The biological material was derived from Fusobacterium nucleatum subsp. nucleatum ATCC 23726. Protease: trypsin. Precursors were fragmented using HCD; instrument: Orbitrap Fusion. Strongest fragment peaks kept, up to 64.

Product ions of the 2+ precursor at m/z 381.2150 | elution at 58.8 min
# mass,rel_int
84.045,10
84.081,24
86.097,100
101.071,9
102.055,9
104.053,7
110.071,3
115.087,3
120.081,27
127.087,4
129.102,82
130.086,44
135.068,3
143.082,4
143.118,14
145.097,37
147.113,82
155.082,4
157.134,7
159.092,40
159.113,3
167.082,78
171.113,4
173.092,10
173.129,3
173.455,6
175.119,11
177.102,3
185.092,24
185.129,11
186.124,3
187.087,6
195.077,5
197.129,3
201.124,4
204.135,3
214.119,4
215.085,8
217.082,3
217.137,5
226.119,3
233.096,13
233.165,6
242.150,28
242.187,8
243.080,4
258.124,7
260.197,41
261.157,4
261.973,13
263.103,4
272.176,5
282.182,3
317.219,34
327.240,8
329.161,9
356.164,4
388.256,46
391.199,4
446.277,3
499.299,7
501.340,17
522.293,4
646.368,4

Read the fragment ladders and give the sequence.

Precursor (2+) at m/z 381.2150: neutral mass 760.415 Da.

Series: y; read from: C-terminus; start: water plus a proton (19.018):
y1 147.113: +128.095 = K
y2 260.197: +113.084 = L/I
y3 317.219: +57.022 = G
y4 388.256: +71.037 = A
y5 501.340: +113.084 = L/I
Step from the final y ion to the whole peptide (MH+): 260.08 = possibly E + M

Reading, N- to C-terminus: [gap 260.08]LAGLK (unresolved stretches are given as masses). Mass does not tell L from I, so L stands for either.

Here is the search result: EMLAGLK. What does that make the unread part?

260.08 Da is EM, whose residues add up to 260.083.
Its calculated mass is 760.415 Da, and the precursor gives 760.415.

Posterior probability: 99%
Annotated peaks: 84.05 is imm E-H2O; 84.08 is imm K-NH3; 86.10 is imm L/I; 102.06 is a1; 104.05 is imm M; 129.10 is y1-H2O; 130.09 is y1-NH3; 143.12 is int GL-CO; 147.11 is y1; 157.13 is int LA-CO; 171.11 is int GL; 185.13 is int LA; 233.10 is a2; 242.15 is int LAG; 242.19 is y2-H2O; 243.08 is b2-H2O; 260.20 is y2; 317.22 is y3; 356.16 is b3-H2O; 388.26 is y4; 501.34 is y5